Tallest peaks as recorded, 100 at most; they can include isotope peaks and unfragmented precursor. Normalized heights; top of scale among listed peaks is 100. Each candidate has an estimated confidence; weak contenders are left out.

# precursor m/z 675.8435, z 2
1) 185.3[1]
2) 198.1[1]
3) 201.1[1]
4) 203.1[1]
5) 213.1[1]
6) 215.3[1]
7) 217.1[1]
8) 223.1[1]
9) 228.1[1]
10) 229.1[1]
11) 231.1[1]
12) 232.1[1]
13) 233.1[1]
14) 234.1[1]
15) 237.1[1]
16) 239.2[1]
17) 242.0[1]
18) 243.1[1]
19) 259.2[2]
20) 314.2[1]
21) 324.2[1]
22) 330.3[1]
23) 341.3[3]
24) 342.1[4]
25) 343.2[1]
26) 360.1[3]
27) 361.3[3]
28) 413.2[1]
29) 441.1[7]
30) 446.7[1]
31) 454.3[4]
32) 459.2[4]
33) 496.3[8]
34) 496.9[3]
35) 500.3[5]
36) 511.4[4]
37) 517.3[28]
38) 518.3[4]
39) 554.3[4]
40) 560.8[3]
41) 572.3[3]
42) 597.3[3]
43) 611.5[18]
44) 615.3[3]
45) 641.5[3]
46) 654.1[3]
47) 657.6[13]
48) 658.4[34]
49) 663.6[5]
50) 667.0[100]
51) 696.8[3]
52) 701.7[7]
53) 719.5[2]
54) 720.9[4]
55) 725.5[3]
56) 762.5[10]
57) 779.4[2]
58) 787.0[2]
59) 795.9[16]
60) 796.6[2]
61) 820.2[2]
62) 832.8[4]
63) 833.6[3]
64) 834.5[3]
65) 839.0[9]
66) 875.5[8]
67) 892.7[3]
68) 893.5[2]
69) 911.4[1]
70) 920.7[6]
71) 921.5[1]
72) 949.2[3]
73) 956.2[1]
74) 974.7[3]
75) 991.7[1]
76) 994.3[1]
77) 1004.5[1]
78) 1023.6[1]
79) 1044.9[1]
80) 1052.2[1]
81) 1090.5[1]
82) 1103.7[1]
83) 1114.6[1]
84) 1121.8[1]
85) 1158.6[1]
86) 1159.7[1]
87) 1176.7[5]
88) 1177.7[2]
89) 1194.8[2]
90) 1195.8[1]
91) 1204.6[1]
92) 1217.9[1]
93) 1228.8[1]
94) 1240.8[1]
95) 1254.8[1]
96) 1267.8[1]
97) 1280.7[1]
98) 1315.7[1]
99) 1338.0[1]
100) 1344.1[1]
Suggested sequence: ETEVIFDWRR [0.99]
Mods: none | Monoisotopic mass: 1349.6728 Da | Precursor mass error: -0.3 ppm | Cleavages seen: 8 of 9 | Species: Staphylococcus aureus | Neutral mass: 1349.672 Da | Stretches of unproven order: W8-R9
Labelled peaks:
y3	517.3
y5	779.4
y6	892.7
y7(2+)	496.3
y8(2+)	560.8
y9(2+)	611.5
b3	360.1
b4	459.2
b5	572.3
b6	719.5
b7	834.5
b9	1176.7
y3-NH3	500.3
y4-NH3	615.3
y5-NH3	762.5
y6-NH3	875.5
y7-NH3	974.7
b3-H2O	342.1
b4-H2O	441.1
b5-H2O	554.3
prec-H2O(2+)	667.0
y3 isotope	518.3
b9 isotope	1177.7

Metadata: The origin of the sample is Staphylococcus aureus subsp. aureus str. Newman. Sample details: strain: Newman; material: cells; medium: chemically defined medium without methionine; treatment: methionine addition after methionine deprivation; dose: 10 mM methionine. The enzyme used for digestion was trypsin. Fragment masses are of low resolution, good to about 0.5 m/z.